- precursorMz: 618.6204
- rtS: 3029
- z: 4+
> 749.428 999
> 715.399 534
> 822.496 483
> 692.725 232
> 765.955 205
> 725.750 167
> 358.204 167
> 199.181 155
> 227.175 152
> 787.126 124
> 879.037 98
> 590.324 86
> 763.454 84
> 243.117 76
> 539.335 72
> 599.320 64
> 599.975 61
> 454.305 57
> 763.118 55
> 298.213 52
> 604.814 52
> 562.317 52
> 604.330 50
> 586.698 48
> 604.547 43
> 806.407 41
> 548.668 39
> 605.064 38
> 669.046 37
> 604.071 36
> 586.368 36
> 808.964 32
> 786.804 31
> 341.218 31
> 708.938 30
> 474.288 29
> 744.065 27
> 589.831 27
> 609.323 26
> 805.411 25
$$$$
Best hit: IALRPGPLELVEKNILPVDSAVK (0.90)
Elemental formula: C113H195N29O32 | Error: +0.1 ppm | Share of listed intensity explained: 40% | Bond coverage: 8 of 22
Fragment annotation:
ion	m/z
y7	715.399
y7^2	358.204
y21^3	763.118
y22^3	786.804
b3	298.213
b9^2	474.288
b13^2	708.938
b14^2	765.955
b15^2	822.496
b15^3	548.668
b16^2	879.037
int NIL	341.218
y21^3 M+1	763.454

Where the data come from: Sample details: run type: standard. The data were collected using HCD fragmentation. Material: synthetic peptides.